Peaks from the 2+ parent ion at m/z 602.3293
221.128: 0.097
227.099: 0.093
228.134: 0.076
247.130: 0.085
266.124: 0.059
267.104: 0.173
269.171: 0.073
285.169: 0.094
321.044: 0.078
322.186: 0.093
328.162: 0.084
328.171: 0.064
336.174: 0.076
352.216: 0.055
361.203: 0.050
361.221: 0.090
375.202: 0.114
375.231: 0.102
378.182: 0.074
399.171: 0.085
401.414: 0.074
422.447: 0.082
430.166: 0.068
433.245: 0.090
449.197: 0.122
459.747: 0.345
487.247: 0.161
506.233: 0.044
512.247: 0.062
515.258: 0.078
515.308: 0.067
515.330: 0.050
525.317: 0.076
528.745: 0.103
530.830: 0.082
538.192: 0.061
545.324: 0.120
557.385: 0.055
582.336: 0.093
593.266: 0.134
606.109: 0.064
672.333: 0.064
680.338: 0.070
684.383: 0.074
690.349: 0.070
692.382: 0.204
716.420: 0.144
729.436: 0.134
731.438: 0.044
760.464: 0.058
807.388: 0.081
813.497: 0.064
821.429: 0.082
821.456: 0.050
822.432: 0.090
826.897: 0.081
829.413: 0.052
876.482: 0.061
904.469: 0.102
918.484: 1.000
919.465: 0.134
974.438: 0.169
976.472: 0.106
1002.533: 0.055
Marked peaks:
| m/z | ion |
|---|---|
| 361.203 | y2 |
| 459.747 | y7++ |
| 545.324 | y4 |
| 692.382 | y5 |
| 821.429 | y6 |
| 918.484 | y7 |
Potential peptides: {"ATIPEFLAWR": "confident, 99%"}
Modified residues: none | Molecular formula: C58H86N14O14 | Precursor error: -0.6 ppm | Bond coverage: 5 of 9 | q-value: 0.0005 | Neutral mass: 1202.644 Da | Residues the ladder does not order: A1-I3, L7-A8, W9-R10

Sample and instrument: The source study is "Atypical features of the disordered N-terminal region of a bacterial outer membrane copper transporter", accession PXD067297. Organism of origin: Caulobacter vibrioides NA1000. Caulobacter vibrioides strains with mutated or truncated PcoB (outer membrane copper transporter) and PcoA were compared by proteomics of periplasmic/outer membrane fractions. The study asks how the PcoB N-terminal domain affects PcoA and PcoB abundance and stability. Recorded for this sample: strain: NA1000; medium: PYE. enzyme=trypsin. Spectrometer: timsTOF Pro.